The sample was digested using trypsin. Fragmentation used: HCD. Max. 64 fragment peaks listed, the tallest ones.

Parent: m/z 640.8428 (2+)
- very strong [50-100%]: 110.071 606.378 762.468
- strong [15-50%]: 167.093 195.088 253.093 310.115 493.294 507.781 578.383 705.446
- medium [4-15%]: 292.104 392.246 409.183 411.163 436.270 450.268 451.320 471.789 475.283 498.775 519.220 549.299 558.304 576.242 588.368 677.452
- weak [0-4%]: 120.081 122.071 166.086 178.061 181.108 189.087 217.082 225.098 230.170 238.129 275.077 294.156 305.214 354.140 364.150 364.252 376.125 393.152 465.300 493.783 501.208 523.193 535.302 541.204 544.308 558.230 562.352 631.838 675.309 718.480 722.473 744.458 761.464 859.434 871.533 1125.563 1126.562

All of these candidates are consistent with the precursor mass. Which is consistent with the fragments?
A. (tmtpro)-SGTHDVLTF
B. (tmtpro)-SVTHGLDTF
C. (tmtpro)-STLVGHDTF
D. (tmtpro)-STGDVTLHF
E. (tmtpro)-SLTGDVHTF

Answer: C

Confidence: secure
Interpreted peaks: immonium H (110.071), immonium F (120.081), y1 (166.086), internal GH-CO (167.093), internal DT-CO (189.087), internal GH (195.088), internal DT (217.082), internal HD-CO (225.098), internal HD (253.093), internal VGH (294.156), intact tag (305.214), internal GHD (310.115), internal HDT (354.140), y3-H2O (364.150), a1 (364.252), b1 (392.246), internal VGHD (409.183), internal GHDT (411.163), b6^2 (450.268), a2 (465.300), b2-H2O (475.283), b2 (493.294), b7-H2O^2 (498.775), y4-H2O (501.208), b7^2 (507.781), y4 (519.220), b8-H2O^2 (549.299), y5-H2O (558.230), b8^2 (558.304), y5 (576.242), a3 (578.383), b3-H2O (588.368), b3 (606.378), precursor-H2O^2 (631.838), y6 (675.309), a4 (677.452), b4 (705.446), b5-H2O (744.458), b5 (762.468)